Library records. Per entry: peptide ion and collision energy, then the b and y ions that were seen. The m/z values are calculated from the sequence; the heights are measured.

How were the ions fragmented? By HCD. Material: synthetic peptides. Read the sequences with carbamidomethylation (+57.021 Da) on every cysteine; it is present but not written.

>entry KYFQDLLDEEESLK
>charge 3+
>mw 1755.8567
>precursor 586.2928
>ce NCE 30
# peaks
849.3836|100 <y7>
682.3195|74 <b5>
795.4036|55 <b6>
734.3567|29 <y6>
962.4677|29 <y8>
605.3141|23 <y5>
347.2289|14 <y3>
476.2715|13 <y4>
147.1128|10 <y1>
908.4876|9 <b7>
260.1969|6 <y2>
341.6634|6 <b5^2>
439.2340|6 <b3>
567.2925|6 <b4>
805.8829|5 <b13^2>
1023.5146|5 <b8>
284.1499|3 <b4^2>
425.1954|3 <y7^2>
481.7375|3 <y8^2>
292.1656|2 <b2>
659.8223|2 <y11^2>
//

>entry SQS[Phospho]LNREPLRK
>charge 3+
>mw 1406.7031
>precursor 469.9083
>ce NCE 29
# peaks
513.3143|100 <y8^2>
596.8135|80 <y9^2>
456.7723|63 <y7^2>
216.0979|55 <b2>
257.1790|21 <y4^2>
642.3933|13 <y5>
399.7509|9 <y6^2>
147.1128|6 <y1>
383.0963|6 <b3>
303.2139|4 <y2>
383.6658|4 <b6^2>
//

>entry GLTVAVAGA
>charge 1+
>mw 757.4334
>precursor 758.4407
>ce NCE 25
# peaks
442.2660|100 <b5>
541.3344|91 <b6>
612.3715|78 <b7>
371.2289|29 <b4>
388.2191|29 <y5>
669.3930|28 <b8>
272.1605|23 <b3>
218.1135|17 <y3>
588.3351|17 <y7>
//

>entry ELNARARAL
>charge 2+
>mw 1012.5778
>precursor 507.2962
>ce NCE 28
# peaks
442.7749|100 <y8^2>
406.2303|38 <b7^2>
441.7488|21 <b8^2>
430.2773|19 <y4>
203.1390|12 <y2>
243.1339|11 <b2>
386.2328|10 <y7^2>
132.1019|8 <y1>
329.2114|6 <y6^2>
359.2401|6 <y3>
357.1768|4 <b3>
584.3151|4 <b5>
655.3522|2 <b6>
293.6928|1 <y5^2>
//

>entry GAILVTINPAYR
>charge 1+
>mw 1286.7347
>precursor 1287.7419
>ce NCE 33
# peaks
506.2722|100 <y4>
355.2340|94 <b4>
175.1190|89 <y1>
242.1499|79 <b3>
555.3501|51 <b6>
454.3024|49 <b5>
620.3151|28 <y5>
733.3992|19 <y6>
338.1823|15 <y2>
834.4468|14 <y7>
933.5153|12 <y8>
668.4341|9 <b7>
1046.5994|9 <y9>
782.4771|8 <b8>
409.2194|4 <y3>
1159.6833|3 <y10>
//

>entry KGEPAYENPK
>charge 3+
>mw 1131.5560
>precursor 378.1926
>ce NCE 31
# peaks
244.1656|100 <y2>
412.2191|72 <b4>
315.1663|67 <b3>
650.3144|66 <y5>
487.2511|44 <y4>
483.2562|40 <b5>
358.2085|27 <y3>
147.1128|17 <y1>
721.3515|7 <y6>
//

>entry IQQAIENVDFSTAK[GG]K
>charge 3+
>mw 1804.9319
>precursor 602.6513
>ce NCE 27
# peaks
910.4629|100 <y7>
648.3675|73 <y5>
795.4359|55 <y6>
242.1499|36 <b2>
797.4152|33 <b7>
441.2456|30 <b4>
554.3297|29 <b5>
561.3355|29 <y4>
683.3723|21 <b6>
460.2878|18 <y3>
782.9019|16 <y13^2>
1011.5106|16 <b9>
1009.5313|14 <y8>
370.2085|12 <b3>
389.2507|12 <y2>
1123.5742|10 <y9>
1252.6168|10 <y10>
896.4836|9 <b8>
147.1128|8 <y1>
398.2216|8 <y6^2>
626.8120|6 <y10^2>
718.8726|6 <y12^2>
324.6874|4 <y5^2>
505.2693|4 <y8^2>
846.9312|4 <y14^2>
1365.7009|4 <y11>
//

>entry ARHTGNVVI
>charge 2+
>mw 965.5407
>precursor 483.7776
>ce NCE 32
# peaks
319.1619|100 <b6^2>
368.6961|72 <b7^2>
637.3165|65 <b6>
736.3849|64 <b7>
231.1703|14 <y2>
835.4533|11 <b8>
132.1019|9 <y1>
523.2736|5 <b5>
262.1404|4 <b5^2>
418.2303|4 <b8^2>
365.2044|3 <b3>
228.1455|2 <b2>
466.2521|2 <b4>
233.6297|1 <b4^2>
//

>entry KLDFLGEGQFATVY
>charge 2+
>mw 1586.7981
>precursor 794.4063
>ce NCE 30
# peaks
988.5098|100 <b9>
281.1496|86 <y2>
182.0812|76 <y1>
1307.6631|49 <b12>
617.3657|48 <b5>
1206.6154|46 <b11>
568.2928|45 <b10^2>
654.3351|40 <b12^2>
803.4298|40 <b7>
1135.5782|34 <b10>
494.7585|19 <b9^2>
504.2816|19 <b4>
357.2133|18 <b3>
860.4512|14 <b8>
603.8113|13 <b11^2>
382.1973|10 <y3>
703.8694|10 <b13^2>
674.3872|8 <b6>
242.1863|6 <b2>
1406.7314|6 <b13>
430.7292|4 <b8^2>
//

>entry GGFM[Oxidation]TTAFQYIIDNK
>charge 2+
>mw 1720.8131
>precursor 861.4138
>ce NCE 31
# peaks
376.1827|100 <y3>
489.2667|98 <y4>
261.1557|81 <y2>
262.1186|77 <b3>
1111.5782|73 <y9>
1040.5411|68 <y8>
1313.6736|64 <y11>
1212.6259|54 <y10>
765.4141|52 <y6>
602.3508|47 <y5>
409.1540|42 <b4>
893.4727|30 <y7>
147.1128|20 <y1>
611.2494|9 <b6>
1120.4768|7 <b10>
682.2865|5 <b7>
//